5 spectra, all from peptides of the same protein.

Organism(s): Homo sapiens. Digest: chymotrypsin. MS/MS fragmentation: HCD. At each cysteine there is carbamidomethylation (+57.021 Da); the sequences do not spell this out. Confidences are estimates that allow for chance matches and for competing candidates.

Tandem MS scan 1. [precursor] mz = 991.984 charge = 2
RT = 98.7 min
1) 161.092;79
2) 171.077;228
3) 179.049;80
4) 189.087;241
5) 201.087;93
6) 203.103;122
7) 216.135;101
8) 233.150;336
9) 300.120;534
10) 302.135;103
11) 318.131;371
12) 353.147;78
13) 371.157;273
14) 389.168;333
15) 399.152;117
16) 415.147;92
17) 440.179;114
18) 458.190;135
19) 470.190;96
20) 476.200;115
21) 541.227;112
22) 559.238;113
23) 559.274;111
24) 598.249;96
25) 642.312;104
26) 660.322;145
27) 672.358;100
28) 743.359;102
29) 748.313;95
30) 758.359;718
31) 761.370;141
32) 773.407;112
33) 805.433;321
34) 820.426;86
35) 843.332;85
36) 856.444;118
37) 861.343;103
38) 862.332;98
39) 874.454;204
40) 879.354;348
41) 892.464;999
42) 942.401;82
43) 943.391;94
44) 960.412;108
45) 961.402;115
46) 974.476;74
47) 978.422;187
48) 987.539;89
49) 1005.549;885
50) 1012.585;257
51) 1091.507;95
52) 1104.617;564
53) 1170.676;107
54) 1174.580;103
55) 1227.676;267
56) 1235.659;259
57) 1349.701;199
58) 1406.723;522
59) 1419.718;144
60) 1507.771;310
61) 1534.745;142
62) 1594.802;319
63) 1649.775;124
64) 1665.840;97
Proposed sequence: STEASTGNMVISKLN[Deamidated]DTTL
Reliability: 0.99
What each peak is: 233.15 (y2), 805.43 (y7), 892.46 (y8), 1005.55 (y9), 1104.62 (y10), 1235.66 (y11), 1349.70 (y12), 1406.72 (y13), 1507.77 (y14), 1594.80 (y15), 1665.84 (y16), 189.09 (b2), 318.13 (b3), 389.17 (b4), 476.20 (b5), 748.31 (b8), 879.35 (b9), 978.42 (b10), 1091.51 (b11), 1419.72 (b14), 1534.75 (b15), 1649.78 (b16), 874.45 (y8-H2O), 987.54 (y9-H2O), 171.08 (b2-H2O), 300.12 (b3-H2O), 371.16 (b4-H2O), 458.19 (b5-H2O), 559.24 (b6-H2O), 861.34 (b9-H2O), 862.33 (b9-NH3), 960.41 (b10-H2O), 961.40 (b10-NH3), 161.09 (a2), 201.09 (int EA), 203.10 (int TT), 216.14 (int SK), 302.14 (int TEA)

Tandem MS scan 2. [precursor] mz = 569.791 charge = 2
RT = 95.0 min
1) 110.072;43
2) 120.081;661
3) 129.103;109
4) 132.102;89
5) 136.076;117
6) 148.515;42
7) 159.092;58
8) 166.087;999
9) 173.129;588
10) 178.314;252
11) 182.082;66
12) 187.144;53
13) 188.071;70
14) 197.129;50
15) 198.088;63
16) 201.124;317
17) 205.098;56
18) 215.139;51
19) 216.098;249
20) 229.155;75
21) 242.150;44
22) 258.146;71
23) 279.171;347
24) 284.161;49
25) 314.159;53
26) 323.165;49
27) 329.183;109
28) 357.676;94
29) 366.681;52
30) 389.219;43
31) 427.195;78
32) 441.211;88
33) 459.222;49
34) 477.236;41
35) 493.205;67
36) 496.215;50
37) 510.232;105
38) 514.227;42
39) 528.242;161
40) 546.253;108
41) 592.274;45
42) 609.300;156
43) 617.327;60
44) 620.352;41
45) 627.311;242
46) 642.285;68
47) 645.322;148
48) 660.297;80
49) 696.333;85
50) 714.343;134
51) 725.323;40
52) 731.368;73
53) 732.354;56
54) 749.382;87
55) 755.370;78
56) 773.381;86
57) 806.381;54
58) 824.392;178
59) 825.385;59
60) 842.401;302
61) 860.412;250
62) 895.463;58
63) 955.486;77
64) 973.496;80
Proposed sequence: SLGSGGSVSQLF
Reliability: 0.99
What each peak is: 166.09 (y1), 279.17 (y2), 201.12 (b2), 258.15 (b3), 459.22 (b6), 546.25 (b7), 645.32 (b8), 732.35 (b9), 860.41 (b10), 973.50 (b11), 389.22 (y3-H2O), 477.24 (y4-NH3), 441.21 (b6-H2O), 528.24 (b7-H2O), 627.31 (b8-H2O), 714.34 (b9-H2O), 842.40 (b10-H2O), 955.49 (b11-H2O), 173.13 (a2), 617.33 (a8), 198.09 (int SQ-H2O), 216.10 (int SQ), 242.15 (int QL), 329.18 (int SQL), 120.08 (immonium F)

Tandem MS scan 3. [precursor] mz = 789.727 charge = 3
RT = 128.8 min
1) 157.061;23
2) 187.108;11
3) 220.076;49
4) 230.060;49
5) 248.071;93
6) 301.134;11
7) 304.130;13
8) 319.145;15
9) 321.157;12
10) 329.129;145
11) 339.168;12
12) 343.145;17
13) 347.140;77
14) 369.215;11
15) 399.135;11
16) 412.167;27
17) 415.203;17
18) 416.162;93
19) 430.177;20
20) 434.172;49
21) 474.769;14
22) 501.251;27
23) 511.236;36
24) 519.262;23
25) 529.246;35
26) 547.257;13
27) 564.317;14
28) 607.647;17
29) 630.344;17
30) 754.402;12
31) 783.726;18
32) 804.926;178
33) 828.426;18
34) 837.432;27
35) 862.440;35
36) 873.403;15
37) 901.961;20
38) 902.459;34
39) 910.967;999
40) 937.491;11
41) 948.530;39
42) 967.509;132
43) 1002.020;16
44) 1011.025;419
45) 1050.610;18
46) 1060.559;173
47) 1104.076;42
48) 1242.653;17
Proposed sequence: CSVSLPDTTFPVDRVERLEF
Reliability: 0.99
What each peak is: 564.32 (y4), 948.53 (y7), 474.77 (y7++), 630.34 (y10++), 754.40 (y12++), 804.93 (y13++), 862.44 (y14++), 910.97 (y15++), 967.51 (y16++), 1011.03 (y17++), 1060.56 (y18++), 1104.08 (y19++), 248.07 (b2), 347.14 (b3), 434.17 (b4), 547.26 (b5), 1242.65 (y10-NH3), 901.96 (y15-H2O++), 902.46 (y15-NH3++), 1002.02 (y17-H2O++), 230.06 (b2-H2O), 329.13 (b3-H2O), 416.16 (b4-H2O), 529.25 (b5-H2O), 220.08 (a2), 319.15 (a3), 519.26 (a5), 783.73 (precursor-H2O+++), 187.11 (int SV)

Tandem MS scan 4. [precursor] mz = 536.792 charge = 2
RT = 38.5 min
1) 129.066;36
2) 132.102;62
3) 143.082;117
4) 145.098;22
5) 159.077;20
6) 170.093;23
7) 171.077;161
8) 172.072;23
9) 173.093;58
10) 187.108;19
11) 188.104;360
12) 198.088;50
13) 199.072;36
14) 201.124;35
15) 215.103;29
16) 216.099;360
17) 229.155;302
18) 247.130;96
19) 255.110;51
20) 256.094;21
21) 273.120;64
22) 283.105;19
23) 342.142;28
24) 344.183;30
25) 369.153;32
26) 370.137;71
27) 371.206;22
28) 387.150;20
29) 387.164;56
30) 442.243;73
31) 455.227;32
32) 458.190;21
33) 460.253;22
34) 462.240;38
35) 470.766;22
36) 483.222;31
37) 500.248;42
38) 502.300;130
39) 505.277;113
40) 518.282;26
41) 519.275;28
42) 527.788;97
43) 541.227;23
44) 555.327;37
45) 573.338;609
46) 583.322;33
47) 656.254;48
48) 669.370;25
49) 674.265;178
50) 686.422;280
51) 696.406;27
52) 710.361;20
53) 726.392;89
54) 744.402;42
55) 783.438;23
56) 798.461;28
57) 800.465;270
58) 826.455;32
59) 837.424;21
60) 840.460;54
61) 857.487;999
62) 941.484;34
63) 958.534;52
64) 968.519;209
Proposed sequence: NTGNIARVN[Deamidated]L
Reliability: 0.99
What each peak is: 132.10 (y1), 247.13 (y2), 502.30 (y4), 573.34 (y5), 686.42 (y6), 800.47 (y7), 857.49 (y8), 958.53 (y9), 216.10 (b2), 273.12 (b3), 387.16 (b4), 500.25 (b5), 826.46 (b8), 941.48 (b9), 783.44 (y7-NH3), 840.46 (y8-NH3), 470.77 (y9-H2O++), 198.09 (b2-H2O), 199.07 (b2-NH3), 255.11 (b3-H2O), 256.09 (b3-NH3), 369.15 (b4-H2O), 370.14 (b4-NH3), 483.22 (b5-NH3), 710.36 (b7-NH3), 462.24 (b9-H2O++), 188.10 (a2), 798.46 (a8), 527.79 (precursor-H2O++), 159.08 (int TG), 172.07 (int GN), 187.11 (int VN[Deamidated]-CO), 215.10 (int VN[Deamidated]), 371.21 (int RVN[Deamidated]), 442.24 (int ARVN[Deamidated])

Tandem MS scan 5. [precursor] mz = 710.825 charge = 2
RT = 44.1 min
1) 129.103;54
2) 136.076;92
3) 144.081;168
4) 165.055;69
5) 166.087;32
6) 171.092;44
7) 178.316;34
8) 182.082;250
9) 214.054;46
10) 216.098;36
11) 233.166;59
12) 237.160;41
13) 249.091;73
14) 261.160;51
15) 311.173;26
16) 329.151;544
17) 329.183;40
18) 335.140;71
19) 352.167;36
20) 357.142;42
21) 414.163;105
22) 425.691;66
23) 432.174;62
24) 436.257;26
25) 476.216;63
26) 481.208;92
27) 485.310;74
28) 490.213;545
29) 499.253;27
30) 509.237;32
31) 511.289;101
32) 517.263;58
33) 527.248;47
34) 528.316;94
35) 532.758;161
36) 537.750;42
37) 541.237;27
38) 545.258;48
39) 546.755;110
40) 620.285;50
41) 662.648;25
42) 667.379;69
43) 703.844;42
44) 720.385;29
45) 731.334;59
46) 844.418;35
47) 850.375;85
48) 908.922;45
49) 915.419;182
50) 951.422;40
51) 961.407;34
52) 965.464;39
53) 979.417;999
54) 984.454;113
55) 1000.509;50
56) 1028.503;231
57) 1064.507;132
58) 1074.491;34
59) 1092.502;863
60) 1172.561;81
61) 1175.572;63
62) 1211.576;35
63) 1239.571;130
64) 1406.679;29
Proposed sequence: TM[Oxidation]NTRTEEIFY
Reliability: 0.98
What each peak is: 182.08 (y1), 329.15 (y2), 1172.56 (y9), 249.09 (b2), 620.29 (b5), 850.38 (b7), 425.69 (b7++), 979.42 (b8), 490.21 (b8++), 1092.50 (b9), 546.76 (b9++), 1239.57 (b10), 352.17 (b6-H2O++), 915.42 (b8-CH4SO), 961.41 (b8-H2O), 481.21 (b8-H2O++), 1028.50 (b9-CH4SO), 1074.49 (b9-H2O), 537.75 (b9-H2O++), 1175.57 (b10-CH4SO), 335.14 (a3), 951.42 (a8), 1064.51 (a9), 1211.58 (a10), 216.10 (int NT), 233.17 (int IF-CO), 261.16 (int IF), 136.08 (immonium Y)

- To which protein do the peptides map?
  Olfactomedin-4 (OLFM4, Q6UX06).

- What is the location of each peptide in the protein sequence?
  SLGSGGSVSQLF (59-70), CSVSLPDTTFPVDRVERLEF (85-104), NTGNIARVNL (344-353), STEASTGNMVISKLNDTTL (397-415), TMNTRTEEIFY (445-455).

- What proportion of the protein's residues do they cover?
  72 of its 510 residues (14%).